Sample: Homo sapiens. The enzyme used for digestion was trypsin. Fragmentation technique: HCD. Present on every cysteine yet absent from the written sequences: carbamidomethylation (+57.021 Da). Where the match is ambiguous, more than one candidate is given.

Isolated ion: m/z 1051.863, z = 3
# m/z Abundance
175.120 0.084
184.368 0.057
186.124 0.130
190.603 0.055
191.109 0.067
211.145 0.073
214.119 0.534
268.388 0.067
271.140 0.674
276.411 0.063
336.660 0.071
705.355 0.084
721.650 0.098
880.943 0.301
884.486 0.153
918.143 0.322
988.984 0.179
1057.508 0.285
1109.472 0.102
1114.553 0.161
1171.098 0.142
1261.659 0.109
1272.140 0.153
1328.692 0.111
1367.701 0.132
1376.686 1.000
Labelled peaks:
175.12 → y1 +R
884.49 → y8
880.94 → y17++
988.98 → y19++ +TD
1057.51 → y20++ +H
1376.69 → y26++
214.12 → b2 +NV
271.14 → b3 +G
1367.70 → y26-H2O++
1261.66 → b12-NH3
186.12 → a2
211.15 → int(PI)
Suggested sequence: NVGMPIAMLLHTDGAHERPGGDATVTISHR
Estimated confidence: 0.90
PTMs: none
Formula: C133H217N43O42S2
Explained intensity: 70%
Source protein: Bifunctional methylenetetrahydrofolate dehydrogenase/cyclohydrolase, mitochondrial (MTHFD2, P13995)
Species: Homo sapiens
Neutral mass: 3152.567 Da
Order taken from the database: N1-V2, P5-L10, T12-D13, G14-D22, A23-H29